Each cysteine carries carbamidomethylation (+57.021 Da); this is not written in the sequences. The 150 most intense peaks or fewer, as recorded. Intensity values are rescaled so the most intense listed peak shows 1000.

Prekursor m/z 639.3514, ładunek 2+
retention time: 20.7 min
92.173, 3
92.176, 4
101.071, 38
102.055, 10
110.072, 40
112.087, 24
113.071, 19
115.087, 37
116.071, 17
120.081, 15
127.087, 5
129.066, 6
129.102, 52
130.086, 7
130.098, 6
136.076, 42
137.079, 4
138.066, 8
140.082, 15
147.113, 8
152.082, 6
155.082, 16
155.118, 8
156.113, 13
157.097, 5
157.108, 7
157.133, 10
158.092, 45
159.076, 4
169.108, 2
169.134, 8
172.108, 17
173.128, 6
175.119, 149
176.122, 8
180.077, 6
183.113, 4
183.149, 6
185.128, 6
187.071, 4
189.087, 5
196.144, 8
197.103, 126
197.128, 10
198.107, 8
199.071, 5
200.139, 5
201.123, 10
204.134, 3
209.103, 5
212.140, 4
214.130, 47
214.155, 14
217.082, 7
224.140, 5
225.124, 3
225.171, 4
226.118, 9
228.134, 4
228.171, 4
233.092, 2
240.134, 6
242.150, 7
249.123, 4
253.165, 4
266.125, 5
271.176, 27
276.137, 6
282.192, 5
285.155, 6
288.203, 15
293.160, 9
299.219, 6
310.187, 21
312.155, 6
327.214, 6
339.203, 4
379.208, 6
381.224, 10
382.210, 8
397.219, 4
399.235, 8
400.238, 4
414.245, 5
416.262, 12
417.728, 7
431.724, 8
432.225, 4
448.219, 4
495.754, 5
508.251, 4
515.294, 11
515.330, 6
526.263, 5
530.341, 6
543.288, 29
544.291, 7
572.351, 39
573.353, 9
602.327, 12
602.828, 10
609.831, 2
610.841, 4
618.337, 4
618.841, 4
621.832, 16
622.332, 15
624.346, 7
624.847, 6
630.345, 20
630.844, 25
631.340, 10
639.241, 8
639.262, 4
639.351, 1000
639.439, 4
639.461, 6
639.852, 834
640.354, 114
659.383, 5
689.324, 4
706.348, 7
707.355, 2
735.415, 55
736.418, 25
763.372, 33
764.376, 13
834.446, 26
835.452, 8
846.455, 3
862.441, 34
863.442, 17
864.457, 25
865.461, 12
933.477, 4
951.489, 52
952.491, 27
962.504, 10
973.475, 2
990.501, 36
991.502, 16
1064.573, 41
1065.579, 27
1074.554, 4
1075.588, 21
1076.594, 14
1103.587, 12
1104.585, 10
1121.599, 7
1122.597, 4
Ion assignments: 175.119 -> y1 +R, 288.203 -> y2 +L, 416.262 -> y3 +Q, 515.330 -> y4 +V, 572.351 -> y5 +G, 735.415 -> y6 +Y, 864.457 -> y7 +E, 951.489 -> y8 +S, 1064.573 -> y9 +L, 610.841 -> y10 2+ +R, 214.130 -> b2 +GR, 327.214 -> b3 +L, 414.245 -> b4 +S, 543.288 -> b5 +E, 706.348 -> b6 +Y, 763.372 -> b7 +G, 862.441 -> b8 +V, 431.724 -> b8 2+, 990.501 -> b9 +Q, 495.754 -> b9 2+, 1103.587 -> b10 +L, 157.108 -> y1-H2O, 158.092 -> y1-NH3, 271.176 -> y2-NH3, 399.235 -> y3-NH3, 933.477 -> y8-H2O, 602.327 -> y10-NH3 2+, 197.103 -> b2-NH3, 310.187 -> b3-NH3, 397.219 -> b4-NH3, 526.263 -> b5-NH3, 689.324 -> b6-NH3, 973.475 -> b9-NH3, 299.219 -> a3, 515.294 -> a5, 834.446 -> a8, 962.504 -> a9, 1075.588 -> a10, 630.345 -> p-H2O 2+, 630.844 -> p-NH3 2+, 639.351 -> p 2+, 129.102 -> GV-CO internal, 157.097 -> GV internal, 173.128 -> LS-CO internal, 183.113 -> LS-H2O internal, 189.087 -> SE-CO internal, 199.071 -> SE-H2O internal, 200.139 -> VQ-CO internal, 201.123 -> LS internal, 214.155 -> QL-CO internal, 217.082 -> SE internal, 228.134 -> VQ internal, 242.150 -> QL internal, 285.155 -> GVQ internal, 448.219 -> YGVQ internal, 101.071 -> imm. Q, 102.055 -> imm. E, 112.087 -> imm. R-NH3, 136.076 -> imm. Y, 137.079 -> imm. Y iso1, 176.122 -> y1 iso1, 198.107 -> b2-NH3 iso1, 400.238 -> y3-NH3 iso1, 432.225 -> b8 2+ iso1, 544.291 -> b5 iso1, 573.353 -> y5 iso1, 602.828 -> y10-NH3 2+ iso1, 631.340 -> p-NH3 2+ iso1, 639.852 -> p 2+ iso1, 640.354 -> p 2+ iso2, 707.355 -> b6 iso1, 736.418 -> y6 iso1, 764.376 -> b7 iso1, 835.452 -> a8 iso1, 863.442 -> b8 iso1, 865.461 -> y7 iso1, 952.491 -> y8 iso1, 991.502 -> b9 iso1, 1065.579 -> y9 iso1, 1076.594 -> a10 iso1, 1104.585 -> b10 iso1
Candidate peptides:
* GRLSEYGVQLR [0.99]
Modifications: none; Calculated mass: 1276.6888 Da; Mass error: -0.4 ppm; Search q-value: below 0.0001; Protein match: Small ribosomal subunit protein uS4 (rpsD, B6EPU8); Location: 46-56; Protein's organism: Aliivibrio salmonicida; Residues the ladder does not order: none

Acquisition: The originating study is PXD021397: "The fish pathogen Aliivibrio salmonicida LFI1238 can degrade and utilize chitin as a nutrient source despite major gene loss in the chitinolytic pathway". Biological source: Aliivibrio salmonicida LFI1238. The sample: strain: LFI1238; medium: minimal medium with 1% beta-chitin as sole carbon source; time: mid-exponential phase. The digest was prepared with trypsin. Fragmentation: HCD; instrument: Q Exactive.